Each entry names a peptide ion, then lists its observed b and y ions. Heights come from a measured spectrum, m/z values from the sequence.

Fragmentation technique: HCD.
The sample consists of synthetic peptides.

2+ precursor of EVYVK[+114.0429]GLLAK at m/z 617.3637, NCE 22
[
peak(147.113, 110) <y1>
peak(218.150, 140) <y2>
peak(229.118, 280) <b2>
peak(331.234, 100) <y3>
peak(392.182, 120) <b3>
peak(421.777, 90) <y7 2+>
peak(491.250, 110) <b4>
peak(501.340, 420) <y5>
peak(503.308, 1000) <y8 2+>
peak(552.842, 90) <y9 2+>
peak(733.388, 120) <b5>
peak(743.477, 530) <y6>
peak(842.546, 280) <y7>
peak(903.493, 30) <b7>
peak(1005.609, 560) <y8>
peak(1016.578, 90) <b8>
peak(1087.615, 100) <b9>
]

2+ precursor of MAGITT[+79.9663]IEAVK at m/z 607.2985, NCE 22
[
peak(147.113, 210) <y1>
peak(203.085, 470) <b2>
peak(260.106, 330) <b3>
peak(317.218, 120) <y3>
peak(373.190, 380) <b4>
peak(446.261, 220) <y4>
peak(474.238, 60) <b5>
peak(506.260, 250) <y9 2+>
peak(541.778, 360) <y10 2+>
peak(740.359, 130) <y6>
peak(841.407, 1000) <y7>
peak(897.379, 100) <b8>
peak(954.491, 130) <y8>
peak(1011.512, 930) <y9>
peak(1067.484, 120) <b10>
peak(1082.549, 200) <y10>
]

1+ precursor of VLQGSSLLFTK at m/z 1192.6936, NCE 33
[
peak(147.113, 50) <y1>
peak(213.160, 130) <b2>
peak(248.160, 270) <y2>
peak(341.218, 230) <b3>
peak(395.229, 500) <y3>
peak(398.240, 170) <b4>
peak(485.272, 170) <b5>
peak(508.313, 1000) <y4>
peak(572.304, 400) <b6>
peak(621.397, 530) <y5>
peak(685.388, 790) <b7>
peak(708.429, 440) <y6>
peak(795.461, 240) <y7>
peak(798.472, 540) <b8>
peak(852.483, 630) <y8>
peak(945.540, 190) <b9>
peak(980.541, 290) <y9>
peak(1046.588, 100) <b10>
peak(1093.625, 140) <y10>
]

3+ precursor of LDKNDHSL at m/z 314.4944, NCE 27
[
peak(110.071, 130) <immonium H>
peak(132.102, 220) <y1>
peak(219.134, 480) <y2>
peak(229.118, 50) <b2>
peak(356.193, 170) <y3>
peak(357.182, 320) <y6 2+>
peak(362.175, 180) <b6 2+>
peak(405.691, 440) <b7 2+>
peak(414.696, 1000) <y7 2+>
peak(471.220, 100) <y4>
peak(585.263, 530) <y5>
]

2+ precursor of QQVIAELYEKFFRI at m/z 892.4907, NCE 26
[
peak(257.124, 750) <b2>
peak(288.203, 150) <y2>
peak(356.193, 640) <b3>
peak(435.271, 170) <y3>
peak(469.277, 300) <b4>
peak(540.314, 110) <b5>
peak(582.340, 360) <y4>
peak(622.837, 40) <y9 2+>
peak(658.356, 170) <y10 2+>
peak(669.357, 180) <b6>
peak(710.435, 340) <y5>
peak(714.898, 190) <y11 2+>
peak(748.893, 100) <b12 2+>
peak(764.432, 370) <y12 2+>
peak(782.441, 130) <b7>
peak(826.943, 430) <b13 2+>
peak(828.461, 150) <y13 2+>
peak(839.477, 310) <y6>
peak(1002.541, 590) <y7>
peak(1074.547, 60) <b9>
peak(1115.625, 450) <y8>
peak(1202.642, 50) <b10>
peak(1244.667, 530) <y9>
peak(1315.704, 1000) <y10>
peak(1349.710, 60) <b11>
peak(1428.789, 610) <y11>
peak(1527.857, 410) <y12>
]

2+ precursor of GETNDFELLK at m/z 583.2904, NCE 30
[
peak(147.113, 650) <y1>
peak(187.071, 740) <b2>
peak(260.197, 430) <y2>
peak(288.119, 130) <b3>
peak(373.281, 300) <y3>
peak(490.258, 150) <y8 2+>
peak(502.324, 250) <y4>
peak(649.392, 450) <y5>
peak(764.419, 750) <y6>
peak(878.462, 750) <y7>
peak(979.509, 1000) <y8>
]

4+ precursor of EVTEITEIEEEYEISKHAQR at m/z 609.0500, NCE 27
[
peak(175.119, 50) <y1>
peak(229.118, 170) <b2>
peak(256.140, 20) <y4 2+>
peak(303.178, 20) <y2>
peak(330.166, 40) <b3>
peak(363.704, 50) <y6 2+>
peak(374.215, 50) <y3>
peak(377.868, 40) <y9 3+>
peak(420.246, 60) <y7 2+>
peak(459.209, 60) <b4>
peak(463.897, 20) <y11 3+>
peak(484.767, 100) <y8 2+>
peak(506.911, 20) <y12 3+>
peak(511.274, 120) <y4>
peak(544.606, 130) <y13 3+>
peak(566.299, 350) <y9 2+>
peak(572.293, 80) <b5>
peak(621.302, 390) <y15 3+>
peak(630.820, 340) <y10 2+>
peak(658.997, 260) <y16 3+>
peak(673.340, 40) <b6>
peak(695.341, 720) <y11 2+>
peak(702.011, 40) <y17 3+>
peak(726.401, 120) <y6>
peak(735.694, 80) <y18 3+>
peak(759.863, 1000) <y12 2+>
peak(802.383, 60) <b7>
peak(816.405, 820) <y13 2+>
peak(839.485, 60) <y7>
peak(880.926, 440) <y14 2+>
peak(931.450, 570) <y15 2+>
peak(987.992, 270) <y16 2+>
]

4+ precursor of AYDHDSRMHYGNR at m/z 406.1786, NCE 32
[
peak(175.119, 210) <y1>
peak(235.108, 20) <b2>
peak(255.127, 10) <y4 2+>
peak(289.162, 50) <y2>
peak(323.656, 70) <y5 2+>
peak(340.831, 220) <y8 3+>
peak(346.183, 470) <y3>
peak(423.180, 50) <b7 2+>
peak(424.860, 960) <y10 3+>
peak(426.177, 130) <b10 3+>
peak(463.202, 470) <y11 3+>
peak(509.247, 540) <y4>
peak(510.743, 940) <y8 2+>
peak(517.557, 200) <y12 3+>
peak(557.230, 20) <b9 2+>
peak(568.257, 1000) <y9 2+>
peak(602.221, 90) <b5>
peak(636.786, 320) <y10 2+>
peak(646.306, 130) <y5>
peak(694.300, 200) <y11 2+>
peak(777.346, 80) <y6>
]

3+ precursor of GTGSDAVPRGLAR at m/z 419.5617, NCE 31
[
peak(159.076, 110) <b2>
peak(175.119, 80) <y1>
peak(303.130, 20) <b4>
peak(335.211, 180) <y6 2+>
peak(384.746, 100) <y7 2+>
peak(416.262, 30) <y4>
peak(420.264, 570) <y8 2+>
peak(477.778, 200) <y9 2+>
peak(521.294, 220) <y10 2+>
peak(549.804, 1000) <y11 2+>
peak(669.415, 20) <y6>
]

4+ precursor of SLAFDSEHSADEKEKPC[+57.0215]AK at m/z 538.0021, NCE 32
[
peak(147.113, 70) <y1>
peak(201.123, 350) <b2>
peak(218.150, 10) <y2>
peak(272.160, 70) <b3>
peak(430.737, 50) <y7 2+>
peak(475.233, 180) <y4>
peak(495.258, 270) <y8 2+>
peak(510.240, 20) <y13 3+>
peak(516.227, 20) <b14 3+>
peak(539.251, 90) <y14 3+>
peak(577.593, 200) <y15 3+>
peak(588.290, 30) <y10 2+>
peak(603.328, 70) <y5>
peak(621.288, 40) <b6>
peak(626.616, 550) <y16 3+>
peak(631.806, 120) <y11 2+>
peak(644.620, 120) <b17 3+>
peak(650.295, 1000) <y17 3+>
peak(687.990, 30) <y18 3+>
peak(700.335, 190) <y12 2+>
peak(732.371, 100) <y6>
peak(764.857, 60) <y13 2+>
peak(808.373, 190) <y14 2+>
peak(860.466, 20) <y7>
peak(865.886, 520) <y15 2+>
peak(939.420, 70) <y16 2+>
peak(1175.573, 20) <y10>
peak(1262.604, 30) <y11>
]

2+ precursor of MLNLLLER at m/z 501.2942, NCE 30
[
peak(175.119, 70) <y1>
peak(245.132, 230) <b2>
peak(304.162, 60) <y2>
peak(359.175, 180) <b3>
peak(417.246, 200) <y3>
peak(472.259, 40) <b4>
peak(530.330, 330) <y4>
peak(643.414, 200) <y5>
peak(757.457, 1000) <y6>
peak(870.541, 220) <y7>
]